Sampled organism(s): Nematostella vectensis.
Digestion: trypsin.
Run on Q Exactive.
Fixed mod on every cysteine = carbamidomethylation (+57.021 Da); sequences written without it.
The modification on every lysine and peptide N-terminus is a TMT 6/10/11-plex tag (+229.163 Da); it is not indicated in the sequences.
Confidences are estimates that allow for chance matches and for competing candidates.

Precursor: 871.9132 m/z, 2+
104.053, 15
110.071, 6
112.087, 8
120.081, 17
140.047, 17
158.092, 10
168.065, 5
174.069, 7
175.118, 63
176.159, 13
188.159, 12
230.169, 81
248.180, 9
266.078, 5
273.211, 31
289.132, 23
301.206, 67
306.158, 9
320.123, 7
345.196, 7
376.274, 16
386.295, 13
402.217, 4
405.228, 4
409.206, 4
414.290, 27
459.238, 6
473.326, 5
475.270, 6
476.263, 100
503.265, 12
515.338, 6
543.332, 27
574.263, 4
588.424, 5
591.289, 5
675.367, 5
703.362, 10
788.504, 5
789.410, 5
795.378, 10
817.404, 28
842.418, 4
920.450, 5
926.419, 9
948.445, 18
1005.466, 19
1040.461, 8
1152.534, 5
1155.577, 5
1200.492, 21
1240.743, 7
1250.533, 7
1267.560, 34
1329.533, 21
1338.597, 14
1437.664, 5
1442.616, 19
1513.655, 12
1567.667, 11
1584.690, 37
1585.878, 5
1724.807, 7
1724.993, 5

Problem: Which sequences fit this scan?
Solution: AIECNMGFDAVMR 99%

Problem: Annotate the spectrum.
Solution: y1 +R = 175.118; y2 +M = 306.158; y3 +V = 405.228; y4 +A = 476.263; y5 +D = 591.289; y7 +GF = 795.378; y8 +M = 926.419; y9 +N = 1040.461; y10 +C = 1200.492; y11 +E = 1329.533; y12 +I = 1442.616; b1 +A = 301.206; b2 +I = 414.290; b3 +E = 543.332; b4 +C = 703.362; b5 +N = 817.404; b6 +M = 948.445; b7 +G = 1005.466; b8 +F = 1152.534; b9 +D = 1267.560; b10 +A = 1338.597; b11 +V = 1437.664; y1-NH3 = 158.092; y2-NH3 = 289.132; y4-NH3 = 459.238; y5-NH3 = 574.263; b9-NH3 = 1250.533; a1 = 273.211; a2 = 386.295; a3 = 515.338; a4 = 675.367; a5 = 789.410; a6 = 920.450; int(GFD) = 320.123; imm(M) = 104.053; imm(R-NH3) = 112.087; imm(F) = 120.081; intact tag = 230.169

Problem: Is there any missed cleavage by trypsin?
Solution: None.

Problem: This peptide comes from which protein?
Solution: Protein transport protein Sec24C (NEMVEDRAFT_v1g103120, A7S3D9), residues 581 to 593.

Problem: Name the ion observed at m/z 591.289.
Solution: The signal at m/z 591.289 is annotated y5: the last 5 residues (DAVMR), charge 1+.

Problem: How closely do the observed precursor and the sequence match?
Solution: Error in ppm: -2.0 (calculated m/z 871.9149).